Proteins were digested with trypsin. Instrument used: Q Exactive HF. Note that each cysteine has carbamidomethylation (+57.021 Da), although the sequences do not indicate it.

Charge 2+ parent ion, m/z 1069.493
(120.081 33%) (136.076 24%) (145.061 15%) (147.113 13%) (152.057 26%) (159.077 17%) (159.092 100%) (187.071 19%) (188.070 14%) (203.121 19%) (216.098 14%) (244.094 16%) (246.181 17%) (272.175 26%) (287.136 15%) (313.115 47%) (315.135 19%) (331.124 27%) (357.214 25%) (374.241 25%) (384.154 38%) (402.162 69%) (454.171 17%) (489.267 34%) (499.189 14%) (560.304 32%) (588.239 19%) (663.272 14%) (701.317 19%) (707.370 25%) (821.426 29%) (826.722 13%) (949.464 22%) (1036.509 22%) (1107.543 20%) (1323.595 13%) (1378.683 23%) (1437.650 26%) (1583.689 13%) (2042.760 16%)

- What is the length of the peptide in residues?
  21 residues in total.

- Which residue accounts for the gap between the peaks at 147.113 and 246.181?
  The gap comes to 99.068. The residue that fits is valine (V), residue mass 99.068.

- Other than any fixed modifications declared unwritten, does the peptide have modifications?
  No, none.

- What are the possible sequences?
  {"DASGAWLNTDASGANFADQVK": "very strong, 98%"}

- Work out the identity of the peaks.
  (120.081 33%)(imm F) (136.076 24%)(?) (145.061 15%)(internal-SG) (147.113 13%)(y1+) (152.057 26%)(?) (159.077 17%)(a2+) (159.092 100%)(imm W) (187.071 19%)(b2+) (188.070 14%)(?) (203.121 19%)(?) (216.098 14%)(internal-NT) (244.094 16%)(internal-DQ) (246.181 17%)(y2+) (272.175 26%)(?) (287.136 15%)(internal-ASGA) (313.115 47%)(b4-H2O+) (315.135 19%)(?) (331.124 27%)(b4+) (357.214 25%)(y3-NH3+) (374.241 25%)(y3+) (384.154 38%)(b5-H2O+) (402.162 69%)(b5+) (454.171 17%)(?) (489.267 34%)(y4+) (499.189 14%)(?) (560.304 32%)(y5+) (588.239 19%)(b6+) (663.272 14%)(?) (701.317 19%)(b7+) (707.370 25%)(y6+) (821.426 29%)(y7+) (826.722 13%)(?) (949.464 22%)(y9+) (1036.509 22%)(y10+) (1107.543 20%)(y11+) (1323.595 13%)(y13+) (1378.683 23%)(?) (1437.650 26%)(y14+) (1583.689 13%)(?) (2042.760 16%)(?)